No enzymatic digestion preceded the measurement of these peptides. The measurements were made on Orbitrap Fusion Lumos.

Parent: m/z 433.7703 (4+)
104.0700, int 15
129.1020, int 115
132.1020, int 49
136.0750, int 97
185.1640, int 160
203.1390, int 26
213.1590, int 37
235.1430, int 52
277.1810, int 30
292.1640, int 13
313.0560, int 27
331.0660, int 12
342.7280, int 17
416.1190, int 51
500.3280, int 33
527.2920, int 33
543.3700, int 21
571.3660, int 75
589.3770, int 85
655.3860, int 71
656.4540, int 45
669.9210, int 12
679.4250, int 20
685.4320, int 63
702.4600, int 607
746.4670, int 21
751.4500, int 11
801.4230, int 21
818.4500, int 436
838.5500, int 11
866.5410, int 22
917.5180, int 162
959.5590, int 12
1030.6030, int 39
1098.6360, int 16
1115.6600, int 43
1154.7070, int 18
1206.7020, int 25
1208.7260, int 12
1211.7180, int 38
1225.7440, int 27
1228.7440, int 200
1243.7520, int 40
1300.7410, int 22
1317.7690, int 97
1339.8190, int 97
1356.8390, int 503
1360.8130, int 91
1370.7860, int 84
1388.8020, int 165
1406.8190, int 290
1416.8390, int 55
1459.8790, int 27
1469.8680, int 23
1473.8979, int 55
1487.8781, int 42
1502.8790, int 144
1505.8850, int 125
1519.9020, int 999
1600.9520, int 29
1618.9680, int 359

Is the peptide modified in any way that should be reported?
No, none.

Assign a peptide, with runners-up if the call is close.
IVYKIRAADKRSKAL
How sure: 99%

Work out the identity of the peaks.
132.1020: y1, 136.0750: immonium Y, 185.1640: a2, 203.1390: y2, 213.1590: b2, 292.1640: internal-YK, 342.7280: y6-H2O^2+, 500.3280: internal-KRSK, 669.9210: y12-H2O^2+, 685.4320: y6-NH3, 702.4600: y6, 751.4500: y13-H2O^2+, 959.5590: y9, 1030.6030: b9, 1098.6360: y10-NH3, 1115.6600: y10, 1211.7180: y11-NH3, 1228.7440: y11, 1339.8190: y12-NH3, 1356.8390: y12, 1502.8790: y13-NH3, 1519.9020: y13, 1600.9520: b14, 1618.9680: y14

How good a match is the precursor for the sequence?
Computed m/z 433.7703, giving +0.1 ppm error.

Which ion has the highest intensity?
m/z 1519.9020: y13, the last 13 residues (YKIRAADKRSKAL), charge 1+.

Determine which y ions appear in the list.
y1, y2, y6, y9, y10, y11, y12, y13 and y14.